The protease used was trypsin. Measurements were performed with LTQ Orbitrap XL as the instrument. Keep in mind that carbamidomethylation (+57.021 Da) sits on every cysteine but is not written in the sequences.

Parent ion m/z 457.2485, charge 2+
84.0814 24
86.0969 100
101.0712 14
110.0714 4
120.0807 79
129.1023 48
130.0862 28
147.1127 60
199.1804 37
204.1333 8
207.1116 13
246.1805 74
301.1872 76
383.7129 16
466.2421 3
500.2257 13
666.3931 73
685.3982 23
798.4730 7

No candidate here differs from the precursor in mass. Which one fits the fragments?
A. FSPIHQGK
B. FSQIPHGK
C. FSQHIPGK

Candidate C. The matched b and y ions number 3 for A, 3 for B and 5 for C.

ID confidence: near certain
Peak labels: imm(K-NH3) at 84.0814, imm(L/I) at 86.0969, imm(Q) at 101.0712, imm(H) at 110.0714, imm(F) at 120.0807, y1-H2O at 129.1023, y1-NH3 at 130.0862, y1 at 147.1127, y2 at 204.1333, a2 at 207.1116, y3 at 301.1872, y7^2 at 383.7129, internal SQHI at 466.2421, b4 at 500.2257